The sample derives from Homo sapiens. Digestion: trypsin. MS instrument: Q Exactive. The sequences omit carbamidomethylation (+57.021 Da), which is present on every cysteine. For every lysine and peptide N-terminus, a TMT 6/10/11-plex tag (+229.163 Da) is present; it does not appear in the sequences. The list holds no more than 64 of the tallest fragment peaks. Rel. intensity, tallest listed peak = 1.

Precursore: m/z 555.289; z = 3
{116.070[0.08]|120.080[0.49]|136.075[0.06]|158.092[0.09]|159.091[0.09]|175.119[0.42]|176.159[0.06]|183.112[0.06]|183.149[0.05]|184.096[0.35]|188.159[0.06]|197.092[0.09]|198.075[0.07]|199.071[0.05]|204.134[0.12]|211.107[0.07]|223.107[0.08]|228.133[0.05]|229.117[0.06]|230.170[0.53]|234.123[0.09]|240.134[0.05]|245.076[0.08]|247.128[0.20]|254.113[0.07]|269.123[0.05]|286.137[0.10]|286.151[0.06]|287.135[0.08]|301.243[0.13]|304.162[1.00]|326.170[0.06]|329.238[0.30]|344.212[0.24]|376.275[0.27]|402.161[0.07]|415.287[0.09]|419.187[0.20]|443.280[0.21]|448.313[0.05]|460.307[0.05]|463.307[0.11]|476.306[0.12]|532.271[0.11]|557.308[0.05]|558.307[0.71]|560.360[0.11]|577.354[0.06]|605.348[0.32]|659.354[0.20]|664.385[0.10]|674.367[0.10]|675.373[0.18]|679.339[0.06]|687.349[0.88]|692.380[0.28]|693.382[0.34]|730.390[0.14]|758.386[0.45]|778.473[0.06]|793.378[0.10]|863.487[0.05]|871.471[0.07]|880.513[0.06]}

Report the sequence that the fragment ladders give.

Charge 3+ and m/z 555.289 put the neutral mass of the precursor at 1662.845 Da.

The y ions, taken from the C-terminus, build up from water plus a proton (19.018):
y1 175.119: +156.101 = R
y2 304.162: +129.043 = E
y3 419.187: +115.025 = tentatively D
y4 532.271: +113.084 = L/I
y5 679.339: +147.068 = F
y6 793.378: +114.039 = N
Subtracting the last y ion from MH+: 870.47 = a stretch that the mass alone does not identify

b series, N-terminal residue first, counted from a proton (1.007):
b1 344.212: +343.205 = N with the terminal +229.16
b2 443.280: +99.068 = V
b3 558.307: +115.027 = D
b4 687.349: +129.042 = E
b5 758.386: +71.037 = A
b6 871.471: +113.085 = L/I

Result: NVDEALNFL[115.025 Da]ER, incomplete where a mass is shown. Mass does not tell L from I, so L stands for either.

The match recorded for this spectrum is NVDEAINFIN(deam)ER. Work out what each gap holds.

115.025: N(deam), 115.027 by calculation
Whole peptide: calculated 1662.842 Da, measured 1662.845.

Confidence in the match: 0.99
Identified fragments:
175.119 y1
304.162 y2
419.187 y3
532.271 y4
679.339 y5
793.378 y6
344.212 b1
443.280 b2
558.307 b3
687.349 b4
758.386 b5
871.471 b6
158.092 y1-NH3
286.151 y2-H2O
287.135 y2-NH3
402.161 y3-NH3
415.287 a2
659.354 a4
730.390 a5
228.133 int. IN
229.117 int. IN(deam)
245.076 int. DE
120.080 F immonium
230.170 whole tag